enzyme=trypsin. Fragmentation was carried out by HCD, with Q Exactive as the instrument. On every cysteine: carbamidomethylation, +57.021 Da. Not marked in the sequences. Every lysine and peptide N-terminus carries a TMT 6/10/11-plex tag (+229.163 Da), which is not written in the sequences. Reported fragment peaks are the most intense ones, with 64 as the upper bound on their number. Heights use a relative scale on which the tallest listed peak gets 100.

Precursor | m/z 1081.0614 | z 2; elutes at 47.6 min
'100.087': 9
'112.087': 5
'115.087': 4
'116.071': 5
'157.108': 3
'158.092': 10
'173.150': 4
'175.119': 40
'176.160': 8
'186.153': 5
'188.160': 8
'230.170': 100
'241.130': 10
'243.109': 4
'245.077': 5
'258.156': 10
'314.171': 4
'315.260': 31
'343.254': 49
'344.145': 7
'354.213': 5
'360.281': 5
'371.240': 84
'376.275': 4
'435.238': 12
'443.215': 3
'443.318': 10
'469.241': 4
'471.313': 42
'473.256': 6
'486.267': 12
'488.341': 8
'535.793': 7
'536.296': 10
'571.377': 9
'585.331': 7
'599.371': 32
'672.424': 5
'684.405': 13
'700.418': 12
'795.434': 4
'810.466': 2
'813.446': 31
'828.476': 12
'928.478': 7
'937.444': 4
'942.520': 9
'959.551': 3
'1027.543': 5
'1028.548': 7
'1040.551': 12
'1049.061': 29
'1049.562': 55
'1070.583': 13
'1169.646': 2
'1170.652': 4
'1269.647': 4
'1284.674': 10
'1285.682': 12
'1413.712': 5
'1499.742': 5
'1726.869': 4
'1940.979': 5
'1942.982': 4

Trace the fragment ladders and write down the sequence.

The precursor appears at m/z 1081.0614 with charge 2+; its neutral mass is 2160.108 Da.

b-ion ladder, read starting at the N-terminus, from a single proton (1.007):
b1 343.254: +342.247 = L/I with the terminal +229.16
b2 471.313: +128.059 = Q
b3 599.371: +128.058 = Q
b4 700.418: +101.047 = T
b5 828.476: +128.058 = Q
b6 942.520: +114.044 = N
b7 1070.583: +128.063 = Q
b8 1169.646: +99.063 = V
b9 1284.674: +115.028 = D
b10 1413.712: +129.038 = E
b? 1726.869: +313.157 = residues not identified by this step
The whole peptide (MH+ - H2O) lies 416.24 above the last b ion, matching residues not identified by this step

So far the sequence reads LQQTQNQVDE{313.157}{416.24}, with masses in place of the unread parts. L = Leu or Ile.

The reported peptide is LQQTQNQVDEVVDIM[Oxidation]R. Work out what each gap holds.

VVD accounts for the 313.157 gap (calc. 313.164).
IM[Oxidation]R accounts for the 416.24 gap (calc. 416.221).
Whole peptide: calculated 2160.105 Da, measured 2160.108.

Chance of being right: 99%
Peak identities: 230.170: intact tag | 371.240: y3-CH4SO+ | 1049.562: parent-CH4SO++ 13C | 343.254: b1+ | 471.313: b2+ | 175.119: y1+ | 599.371: b3+ | 315.260: a1+ | 813.446: y7-CH4SO+ | 1049.061: parent-CH4SO++ | 684.405: y6-CH4SO+ | 1070.583: b7+ | 435.238: y3+ | 700.418: b4+ | 486.267: y4-CH4SO+ | 828.476: b5+ | 1285.682: b9+ 13C | 1284.674: b9+ | 158.092: y1-NH3+ | 258.156: y2-CH4SO+ | 443.318: a2+ | 942.520: b6+ | 571.377: a3+ | 585.331: y5-CH4SO+ | 344.145: internal VDE | 928.478: y8-CH4SO+ | 672.424: a4+ | 112.087: imm(R-NH3) | 1413.712: b10+ | 1027.543: y9-CH4SO+ | 314.171: internal VVD | 1726.869: b13+ | 1269.647: y11-CH4SO+ | 443.215: internal VDEV | 157.108: y1-H2O+ | 810.466: b5-H2O+ | 1169.646: b8+